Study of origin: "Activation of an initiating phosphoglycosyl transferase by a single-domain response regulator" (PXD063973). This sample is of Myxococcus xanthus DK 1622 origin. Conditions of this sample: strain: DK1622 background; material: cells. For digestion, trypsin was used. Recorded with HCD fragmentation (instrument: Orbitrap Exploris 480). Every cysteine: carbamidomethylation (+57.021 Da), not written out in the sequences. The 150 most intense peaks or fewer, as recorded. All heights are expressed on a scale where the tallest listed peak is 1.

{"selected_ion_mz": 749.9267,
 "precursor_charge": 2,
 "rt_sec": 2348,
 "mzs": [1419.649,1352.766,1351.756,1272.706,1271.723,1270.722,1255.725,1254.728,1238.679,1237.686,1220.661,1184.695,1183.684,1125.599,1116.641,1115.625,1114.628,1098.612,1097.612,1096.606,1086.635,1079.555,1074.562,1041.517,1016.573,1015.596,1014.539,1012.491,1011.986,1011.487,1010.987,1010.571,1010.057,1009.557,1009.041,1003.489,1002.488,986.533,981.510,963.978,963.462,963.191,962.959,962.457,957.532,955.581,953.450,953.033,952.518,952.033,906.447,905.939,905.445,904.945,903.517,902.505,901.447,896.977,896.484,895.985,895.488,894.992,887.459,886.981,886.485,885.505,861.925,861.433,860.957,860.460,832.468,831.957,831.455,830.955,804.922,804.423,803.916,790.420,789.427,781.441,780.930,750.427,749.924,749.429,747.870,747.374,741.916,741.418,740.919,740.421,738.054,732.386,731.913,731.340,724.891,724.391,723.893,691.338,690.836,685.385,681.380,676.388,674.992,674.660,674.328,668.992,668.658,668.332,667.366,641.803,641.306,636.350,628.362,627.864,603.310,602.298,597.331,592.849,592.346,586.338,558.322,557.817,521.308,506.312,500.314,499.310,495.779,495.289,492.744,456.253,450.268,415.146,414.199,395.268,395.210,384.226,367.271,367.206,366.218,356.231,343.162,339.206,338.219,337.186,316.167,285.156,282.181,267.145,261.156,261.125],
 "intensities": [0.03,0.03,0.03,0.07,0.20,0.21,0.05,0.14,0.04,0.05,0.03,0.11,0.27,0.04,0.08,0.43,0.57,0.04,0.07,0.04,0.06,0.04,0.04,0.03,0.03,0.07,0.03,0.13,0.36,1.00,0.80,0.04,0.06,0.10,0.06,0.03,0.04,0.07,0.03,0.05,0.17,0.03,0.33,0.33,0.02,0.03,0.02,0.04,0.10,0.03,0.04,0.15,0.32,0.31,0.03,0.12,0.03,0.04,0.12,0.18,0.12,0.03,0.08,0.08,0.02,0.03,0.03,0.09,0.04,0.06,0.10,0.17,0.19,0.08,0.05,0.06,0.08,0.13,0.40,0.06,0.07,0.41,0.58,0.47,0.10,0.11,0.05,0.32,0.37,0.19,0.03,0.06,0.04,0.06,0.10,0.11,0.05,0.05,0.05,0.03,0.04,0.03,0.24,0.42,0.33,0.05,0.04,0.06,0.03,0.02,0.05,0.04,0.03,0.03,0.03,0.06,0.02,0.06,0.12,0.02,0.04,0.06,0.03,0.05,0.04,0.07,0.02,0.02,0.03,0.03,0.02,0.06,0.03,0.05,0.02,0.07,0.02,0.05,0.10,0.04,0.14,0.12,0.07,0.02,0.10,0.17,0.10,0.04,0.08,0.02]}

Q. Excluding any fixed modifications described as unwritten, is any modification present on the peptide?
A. No, nothing to report.

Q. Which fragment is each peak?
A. 316.167 b3+, 395.210 y7++, 506.312 y4+, 592.346 y11++, 592.849 y11++ iso1, 597.331 b6+, 627.864 y12++, 628.362 y12++ iso1, 676.388 y13++, 740.919 precursor-H2O++, 741.418 precursor-H2O++ iso1, 741.916 precursor-H2O++ iso2, 749.924 precursor++, 750.427 precursor++ iso1, 789.427 y7+, 902.505 y8+, 1015.596 y9+, 1086.635 y10+, 1183.684 y11+, 1184.695 y11+ iso1, 1237.686 y12-NH3+, 1238.679 y12-NH3+ iso1, 1254.728 y12+, 1255.725 y12+ iso1, 1351.756 y13+, 1352.766 y13+ iso1

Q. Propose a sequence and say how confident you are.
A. FPAPALLPADAFLR (prob. 0.99)